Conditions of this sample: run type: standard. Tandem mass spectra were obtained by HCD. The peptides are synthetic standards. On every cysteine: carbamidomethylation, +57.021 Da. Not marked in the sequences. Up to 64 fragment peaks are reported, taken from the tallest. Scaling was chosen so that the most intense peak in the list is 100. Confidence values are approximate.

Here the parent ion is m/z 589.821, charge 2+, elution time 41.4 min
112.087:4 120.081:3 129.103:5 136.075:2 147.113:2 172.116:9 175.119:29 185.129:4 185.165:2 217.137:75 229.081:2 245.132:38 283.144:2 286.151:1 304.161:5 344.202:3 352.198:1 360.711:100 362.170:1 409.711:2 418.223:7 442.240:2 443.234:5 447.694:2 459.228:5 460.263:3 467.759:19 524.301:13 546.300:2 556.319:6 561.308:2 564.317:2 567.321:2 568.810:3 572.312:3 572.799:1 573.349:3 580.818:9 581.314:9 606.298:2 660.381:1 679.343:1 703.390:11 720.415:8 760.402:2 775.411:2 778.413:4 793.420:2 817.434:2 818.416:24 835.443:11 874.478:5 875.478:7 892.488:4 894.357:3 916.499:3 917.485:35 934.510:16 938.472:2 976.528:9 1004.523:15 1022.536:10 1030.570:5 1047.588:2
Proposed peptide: MIVDFLRER
Estimated confidence: 0.99
PTMs: none; Formula: C52H87N15O14S; Bond coverage: 8 of 8; Order taken from the database: none
Fragment annotation: 175.12 is y(1), 304.16 is y(2), 460.26 is y(3), 573.35 is y(4), 720.42 is y(5), 360.71 is y(5)^2+, 835.44 is y(6), 418.22 is y(6)^2+, 934.51 is y(7), 467.76 is y(7)^2+, 1047.59 is y(8), 524.30 is y(8)^2+, 245.13 is b(2), 344.20 is b(3), 459.23 is b(4), 606.30 is b(5), 875.48 is b(7), 1004.52 is b(8), 286.15 is y(2)-H2O, 443.23 is y(3)-NH3, 556.32 is y(4)-NH3, 703.39 is y(5)-NH3, 352.20 is y(5)-NH3^2+, 817.43 is y(6)-H2O, 818.42 is y(6)-NH3, 409.71 is y(6)-NH3^2+, 916.50 is y(7)-H2O, 917.49 is y(7)-NH3, 1030.57 is y(8)-NH3, 217.14 is a(2), 976.53 is a(8), 580.82 is parent-H2O^2+, 581.31 is parent-NH3^2+, 362.17 is VDF internal, 546.30 is FLRE internal, 112.09 is imm. R-NH3, 120.08 is imm. F